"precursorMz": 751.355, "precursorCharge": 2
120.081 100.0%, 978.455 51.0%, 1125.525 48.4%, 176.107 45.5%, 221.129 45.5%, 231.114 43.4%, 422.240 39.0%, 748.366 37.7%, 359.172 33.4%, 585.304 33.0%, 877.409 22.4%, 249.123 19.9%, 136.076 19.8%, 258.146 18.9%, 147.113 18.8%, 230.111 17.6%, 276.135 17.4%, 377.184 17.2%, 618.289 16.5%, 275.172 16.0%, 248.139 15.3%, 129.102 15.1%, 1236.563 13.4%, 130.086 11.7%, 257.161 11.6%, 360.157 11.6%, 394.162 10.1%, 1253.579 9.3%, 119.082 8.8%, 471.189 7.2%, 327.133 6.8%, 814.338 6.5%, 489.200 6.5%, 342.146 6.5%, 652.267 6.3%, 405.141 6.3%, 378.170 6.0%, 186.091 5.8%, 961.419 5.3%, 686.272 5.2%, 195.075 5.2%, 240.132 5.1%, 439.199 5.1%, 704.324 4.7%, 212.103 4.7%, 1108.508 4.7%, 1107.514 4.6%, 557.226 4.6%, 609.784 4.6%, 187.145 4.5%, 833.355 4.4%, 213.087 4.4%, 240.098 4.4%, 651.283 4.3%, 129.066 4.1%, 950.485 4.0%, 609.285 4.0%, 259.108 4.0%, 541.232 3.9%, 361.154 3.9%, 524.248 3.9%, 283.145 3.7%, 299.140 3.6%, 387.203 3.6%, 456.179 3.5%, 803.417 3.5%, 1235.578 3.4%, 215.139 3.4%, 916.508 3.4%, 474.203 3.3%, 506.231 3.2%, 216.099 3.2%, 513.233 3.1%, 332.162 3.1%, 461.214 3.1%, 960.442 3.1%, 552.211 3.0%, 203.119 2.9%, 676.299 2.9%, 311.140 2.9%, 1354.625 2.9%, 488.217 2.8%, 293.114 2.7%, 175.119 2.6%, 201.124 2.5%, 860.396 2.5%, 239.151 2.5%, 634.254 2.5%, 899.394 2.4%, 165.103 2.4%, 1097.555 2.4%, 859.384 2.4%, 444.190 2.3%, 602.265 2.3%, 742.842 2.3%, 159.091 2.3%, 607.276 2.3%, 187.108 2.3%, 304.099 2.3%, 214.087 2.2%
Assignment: FTQFTEYYFQK, probability 0.99
Mods: none; Bonds covered: 10 of 10; Neutral mass: 1500.695 Da
Peak identities: [(147.113, "y1 +K"), (275.172, "y2 +Q"), (422.240, "y3 +F"), (585.304, "y4 +Y"), (748.366, "y5 +Y"), (877.409, "y6 +E"), (978.455, "y7 +T"), (1125.525, "y8 +F"), (1253.579, "y9 +Q"), (1354.625, "y10 +T"), (249.123, "b2 +FT"), (377.184, "b3 +Q"), (524.248, "b4 +F"), (129.102, "y1-H2O"), (130.086, "y1-NH3"), (257.161, "y2-H2O"), (258.146, "y2-NH3"), (960.442, "y7-H2O"), (961.419, "y7-NH3"), (1107.514, "y8-H2O"), (1108.508, "y8-NH3"), (1235.578, "y9-H2O"), (1236.563, "y9-NH3"), (618.289, "y9-H2O++"), (231.114, "b2-H2O"), (359.172, "b3-H2O"), (360.157, "b3-NH3"), (899.394, "b7-H2O"), (221.129, "a2"), (742.842, "parent-NH3++"), (248.139, "int QF-CO"), (276.135, "int QF"), (283.145, "int YF-CO"), (293.114, "int EY"), (299.140, "int YY-CO"), (311.140, "int YF"), (327.133, "int YY"), (394.162, "int TEY"), (439.199, "int YFQ"), (456.179, "int EYY"), (474.203, "int YYF"), (541.232, "int FTEY"), (557.226, "int TEYY"), (602.265, "int YYFQ"), (120.081, "immonium F"), (136.076, "immonium Y")]

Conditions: Taxonomy: Maribacter sp. MAR_2009_72. Sample conditions: strain: MAR_2009_72 (DSM 29384); material: cells; medium: HaHa_100V with 0.3 g/L casamino acids; treatment: galactose; dose: 2 g/L; time: harvest at OD600 0.25. The digest was prepared with trypsin. Fragmentation: HCD; instrument: Q Exactive HF.